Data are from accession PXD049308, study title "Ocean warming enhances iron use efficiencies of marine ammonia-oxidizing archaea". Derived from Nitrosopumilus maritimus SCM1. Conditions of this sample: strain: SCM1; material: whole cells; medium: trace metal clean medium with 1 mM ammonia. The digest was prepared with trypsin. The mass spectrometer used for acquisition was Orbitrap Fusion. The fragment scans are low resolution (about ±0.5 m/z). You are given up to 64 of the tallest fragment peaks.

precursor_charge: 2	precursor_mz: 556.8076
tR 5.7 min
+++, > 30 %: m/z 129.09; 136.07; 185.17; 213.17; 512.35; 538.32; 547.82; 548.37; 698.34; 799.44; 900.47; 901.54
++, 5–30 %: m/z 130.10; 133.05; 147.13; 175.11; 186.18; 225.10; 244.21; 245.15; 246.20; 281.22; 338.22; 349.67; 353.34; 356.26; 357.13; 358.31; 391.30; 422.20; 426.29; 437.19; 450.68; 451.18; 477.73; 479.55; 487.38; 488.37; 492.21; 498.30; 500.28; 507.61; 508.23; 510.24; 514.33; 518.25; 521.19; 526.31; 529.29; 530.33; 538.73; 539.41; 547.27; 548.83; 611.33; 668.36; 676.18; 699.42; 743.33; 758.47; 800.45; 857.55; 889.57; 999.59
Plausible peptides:
1) IVTTSVEHAR (very high, 99%)
Modifications: none
Formula: C47H81N15O16
Backbone bonds with an ion: 8 of 9
Protein match: Transcriptional regulator, ArsR family (Nmar_0785, A9A5H0)
Species: Nitrosopumilus maritimus
Observed mass: 1111.601 Da
Order not fixed by the main ion series: E7-H8
Labelled peaks: y1 = 175.11, y2 = 246.20, y4 = 512.35, y5 = 611.33, y6 = 698.34, y6++ = 349.67, y7 = 799.44, y8 = 900.47, y9 = 999.59, y9++ = 500.28, b2 = 213.17, a2 = 185.17, prec-H2O++ = 547.82, y6 iso1 = 699.42, y7 iso1 = 800.45, y8 iso1 = 901.54